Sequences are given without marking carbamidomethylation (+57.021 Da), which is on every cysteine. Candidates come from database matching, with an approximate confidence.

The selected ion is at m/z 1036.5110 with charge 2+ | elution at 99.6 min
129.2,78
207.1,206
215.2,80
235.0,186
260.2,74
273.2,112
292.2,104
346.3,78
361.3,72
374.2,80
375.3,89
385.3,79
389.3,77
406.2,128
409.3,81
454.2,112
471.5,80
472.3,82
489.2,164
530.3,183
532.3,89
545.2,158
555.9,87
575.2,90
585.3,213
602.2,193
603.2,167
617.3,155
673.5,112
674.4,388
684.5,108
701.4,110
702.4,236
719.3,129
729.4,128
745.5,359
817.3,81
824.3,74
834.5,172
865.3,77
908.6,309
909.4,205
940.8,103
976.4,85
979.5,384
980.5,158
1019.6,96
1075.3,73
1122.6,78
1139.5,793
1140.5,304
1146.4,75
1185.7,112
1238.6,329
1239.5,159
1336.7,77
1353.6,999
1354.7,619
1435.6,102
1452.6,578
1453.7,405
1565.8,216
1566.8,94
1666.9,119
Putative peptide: SFGNTLVDVCAYAGSGNVLK (0.99)
PTMs: only the fixed ones
Chemical formula: C90H142N24O30S
Matched intensity: 75%
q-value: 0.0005
Protein: 26S proteasome non-ATPase regulatory subunit 2 (psmd2, Q6PHK7)
Protein positions: 579-598
Protein's organism: Danio rerio
Neutral mass: 2071.007 Da
Residues whose order the peaks leave open: S1-F2, G16-V18, L19-K20
Peak labels:
129.2  y_1-H2O+
207.1  a_2+
235.0  b_2+
260.2  y_2+
292.2  b_3+
389.3  b_4-NH3+
406.2  b_4+
489.2  b_5-H2O+
530.3  y_5+
602.2  b_6-H2O+
617.3  y_6+
674.4  y_7+
701.4  b_7-H2O+
702.4  b_7-NH3+
719.3  b_7+
745.5  y_8+
817.3  b_8-NH3+
834.5  b_8+
908.6  y_9+
979.5  y_10+
980.5  y_10+ isotope
1122.6  y_11-NH3+
1139.5  y_11+
1140.5  y_11+ isotope
1146.4  b_11-H2O+
1238.6  y_12+
1239.5  y_12+ isotope
1336.7  y_13-NH3+
1353.6  y_13+
1354.7  y_13+ isotope
1435.6  y_14-NH3+
1452.6  y_14+
1453.7  y_14+ isotope
1565.8  y_15+
1566.8  y_15+ isotope
1666.9  y_16+

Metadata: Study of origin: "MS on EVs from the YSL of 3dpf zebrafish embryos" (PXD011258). The sample was sourced from Danio rerio. Sample details: material: extracellular vesicles. The peptides result from digestion with trypsin. Instrument: LTQ Orbitrap; fragmentation: HCD. The fragment scans are low resolution (about ±0.5 m/z).